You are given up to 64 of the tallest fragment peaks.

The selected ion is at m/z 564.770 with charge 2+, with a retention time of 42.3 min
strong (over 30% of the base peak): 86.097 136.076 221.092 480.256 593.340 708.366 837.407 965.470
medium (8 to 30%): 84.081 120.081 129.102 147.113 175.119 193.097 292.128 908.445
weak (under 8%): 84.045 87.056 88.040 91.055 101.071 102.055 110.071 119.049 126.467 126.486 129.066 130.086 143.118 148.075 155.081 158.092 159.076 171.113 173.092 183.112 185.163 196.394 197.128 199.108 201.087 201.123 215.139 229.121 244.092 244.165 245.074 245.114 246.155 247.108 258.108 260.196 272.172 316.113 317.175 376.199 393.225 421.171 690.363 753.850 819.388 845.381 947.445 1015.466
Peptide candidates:
#1 YGAEDLSFAR | 0.99
Calculated monoisotopic mass: 1127.5247 Da; Matched intensity: 84%; Bond coverage: 9 of 9; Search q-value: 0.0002; Protein: PhoD-like phosphatase metallophosphatase domain-containing protein (SMACR_02647, A0A8S9A6Y5); Organism: Sordaria macrospora; Observed mass: 1127.525 Da; Termini: one end was not made by the enzyme; Order not shown by the fragments: none
Fragment matches: 84.05 is immonium E-H2O | 86.10 is immonium L/I | 88.04 is immonium D | 101.07 is int GA-CO | 102.06 is immonium E | 120.08 is immonium F | 129.07 is int GA | 136.08 is immonium Y | 158.09 is y1-NH3 | 173.09 is int AE-CO | 175.12 is y1 | 183.11 is int LS-H2O | 193.10 is a2 | 201.09 is int AE | 201.12 is int LS | 221.09 is b2 | 245.07 is int ED | 246.16 is y2 | 258.11 is int GAE | 292.13 is b3 | 316.11 is int AED | 376.20 is y3-NH3 | 393.23 is y3 | 421.17 is b4 | 480.26 is y4 | 593.34 is y5 | 708.37 is y6 | 837.41 is y7 | 908.45 is y8 | 965.47 is y9

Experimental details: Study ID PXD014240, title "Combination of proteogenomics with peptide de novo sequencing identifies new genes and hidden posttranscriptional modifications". The sample material stems from Sordaria macrospora. Sample details: strain: R19027 (wild type); genotype: wild type; genome: PRJNA391581; material: mycelium; time: 7 days; medium: BMM liquid medium; method: trypsin digestion, pH 8. The peptides result from digestion with trypsin.